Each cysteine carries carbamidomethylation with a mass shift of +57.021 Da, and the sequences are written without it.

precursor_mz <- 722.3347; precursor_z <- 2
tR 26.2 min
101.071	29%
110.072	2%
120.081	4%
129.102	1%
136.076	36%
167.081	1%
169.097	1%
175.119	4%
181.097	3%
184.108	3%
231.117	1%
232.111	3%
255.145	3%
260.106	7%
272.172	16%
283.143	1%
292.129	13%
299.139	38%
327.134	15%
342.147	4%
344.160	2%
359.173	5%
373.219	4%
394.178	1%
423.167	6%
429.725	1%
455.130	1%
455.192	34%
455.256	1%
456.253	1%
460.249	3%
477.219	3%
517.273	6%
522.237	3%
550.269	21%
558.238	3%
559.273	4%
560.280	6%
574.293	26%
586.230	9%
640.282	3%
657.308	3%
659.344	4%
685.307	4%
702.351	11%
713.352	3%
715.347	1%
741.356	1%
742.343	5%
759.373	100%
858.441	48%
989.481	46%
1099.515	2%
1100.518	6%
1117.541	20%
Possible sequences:
1. YYQMVGQGGSTPR (confidence 99%)
Modified residues: none | Share of listed intensity explained: 90% | Bond coverage: 11 of 12 | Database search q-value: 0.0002 | Source protein: Formin binding protein, putative (BN1205_107680, A0A125YQ81) | Position in protein: 429-441 | Organism: Toxoplasma gondii | Residues the ladder does not order: none
Matched peaks:
* 101.071 = imm. Q
* 136.076 = imm. Y
* 175.119 = y1
* 231.117 = int. MV
* 232.111 = int. QM-CO
* 255.145 = y2-NH3
* 260.106 = int. QM
* 272.172 = y2
* 292.129 = int. YQ
* 299.139 = a2
* 327.134 = b2
* 359.173 = int. QMV
* 373.219 = y3
* 423.167 = int. YQM
* 429.725 = y9^2
* 455.192 = b3
* 460.249 = y4
* 517.273 = y5
* 522.237 = int. YQMV
* 550.269 = y11-H2O^2
* 558.238 = a4
* 559.273 = y11^2
* 574.293 = y6
* 586.230 = b4
* 702.351 = y7
* 741.356 = y8-H2O
* 742.343 = y8-NH3
* 759.373 = y8
* 858.441 = y9
* 989.481 = y10
* 1100.518 = y11-NH3
* 1117.541 = y11

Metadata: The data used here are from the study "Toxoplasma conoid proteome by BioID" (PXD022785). Taxonomy: Toxoplasma gondii RH. About 2 billion tachyzoites given 150 µM biotin for 24 h, lysed in RIPA, streptavidin magnetic bead enrichment, on-bead trypsin digestion, C18 desalting; nano-UPLC C18 30-min gradient, Q Exactive DDA top-20 HCD, positive mode. Sample conditions: strain: RH Δku80 TATi; material: tachyzoites; treatment: biotin; dose: 150 µM; time: 24 h; medium: ED1 medium in human foreskin fibroblasts; extract: streptavidin pulldown. Peptides were produced with trypsin as the protease. Acquisition instrument: Q Exactive.